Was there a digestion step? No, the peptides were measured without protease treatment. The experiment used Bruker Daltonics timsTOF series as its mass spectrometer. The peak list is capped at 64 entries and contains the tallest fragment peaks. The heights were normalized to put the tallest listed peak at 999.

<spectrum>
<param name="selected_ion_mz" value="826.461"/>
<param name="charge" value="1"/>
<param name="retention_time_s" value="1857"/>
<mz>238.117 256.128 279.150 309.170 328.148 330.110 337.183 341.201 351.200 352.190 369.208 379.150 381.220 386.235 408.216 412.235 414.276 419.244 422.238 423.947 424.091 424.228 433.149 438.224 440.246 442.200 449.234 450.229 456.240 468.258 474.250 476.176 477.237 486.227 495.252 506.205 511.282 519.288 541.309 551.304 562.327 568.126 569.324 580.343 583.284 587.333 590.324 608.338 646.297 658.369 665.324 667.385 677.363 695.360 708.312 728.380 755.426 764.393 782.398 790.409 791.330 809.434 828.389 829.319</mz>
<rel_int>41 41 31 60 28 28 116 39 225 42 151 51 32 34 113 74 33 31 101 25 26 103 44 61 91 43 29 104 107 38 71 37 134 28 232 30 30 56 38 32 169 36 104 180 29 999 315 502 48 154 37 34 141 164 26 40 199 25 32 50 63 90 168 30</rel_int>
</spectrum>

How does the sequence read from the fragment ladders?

The precursor appears at m/z 826.461 with charge 1+; its neutral mass is 825.454 Da.

y ladder as read from the C-terminus, with water plus a proton (19.018) as the base:
y(n) 419.244: +400.226 = a gap, not read here
y(n) 587.333: +168.089 = a gap that fits A + P (order open)
y(n) 658.369: +71.036 = A
y(n) 755.426: +97.057 = P
Last y ion to MH+: 71.03 = A

b series | from N-terminus | start H+ (1.007):
b(n) 337.183: +336.176 = a gap, not read here
b(n) 408.216: +71.033 = A
b(n) 495.252: +87.036 = S
b(n) 608.338: +113.086 = L/I
b(n) 695.360: +87.022 = S
MH+ less water exceeds the last b ion by 113.09, corresponding to L/I

The complement of y 587.333 lies 97.05 from b 337.183: P

The peptide that matches is APAPASISL, with a calculated mass of 825.460 Da. These steps cannot tell L from I.

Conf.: very high, 99%
Assigned peaks:
587.33: y6
608.34: b7
590.32: b7-H2O
495.25: b6
755.43: y8
580.34: a7
695.36: b8
658.37: y7
369.21: internal-PASI
677.36: b8-H2O
477.24: b6-H2O
337.18: b4
408.22: b5
456.24: internal-PASIS
569.32: y6-H2O
809.43: precursor-NH3
238.12: internal-PAS-H2O
256.13: internal-PAS
419.24: y4